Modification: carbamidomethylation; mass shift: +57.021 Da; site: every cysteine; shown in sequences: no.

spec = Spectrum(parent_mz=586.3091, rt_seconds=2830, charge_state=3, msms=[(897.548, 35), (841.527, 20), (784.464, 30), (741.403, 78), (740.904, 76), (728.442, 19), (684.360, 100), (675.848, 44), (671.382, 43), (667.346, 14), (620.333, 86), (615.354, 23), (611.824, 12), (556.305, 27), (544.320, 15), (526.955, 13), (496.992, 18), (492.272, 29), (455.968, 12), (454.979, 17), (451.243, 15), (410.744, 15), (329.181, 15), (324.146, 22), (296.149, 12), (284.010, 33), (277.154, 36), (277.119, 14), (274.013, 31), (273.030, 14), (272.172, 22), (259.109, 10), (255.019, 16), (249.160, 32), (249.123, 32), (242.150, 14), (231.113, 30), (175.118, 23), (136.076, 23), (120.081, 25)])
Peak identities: 175.118 -> y1, 410.744 -> y6 2+, 492.272 -> y7 2+, 556.305 -> y8 2+, 620.333 -> y9 2+, 684.360 -> y10 2+, 740.904 -> y11 2+, 277.119 -> b2, 611.824 -> y9-NH3 2+, 675.848 -> y10-NH3 2+, 259.109 -> b2-H2O, 249.123 -> a2, 242.150 -> int. LQ, 120.081 -> F immonium, 136.076 -> Y immonium, 741.403 -> y11 2+ M+1
Rank 1: EFLQQQYRLFQTR - confident
Modifications: none; Molecular formula: C80H121N23O22; Mass error: -0.1 ppm; Backbone bonds with an ion: 7 of 12; From protein: Mitotic checkpoint serine/threonine-protein kinase BUB1 (BUB1, O43683); Protein positions: 134-146; Measured neutral mass: 1755.905 Da; Order not fixed by the main ion series: E1-F2, R8-T12

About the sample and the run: Species: Homo sapiens. Protease used: trypsin. Precursor fragmentation: HCD.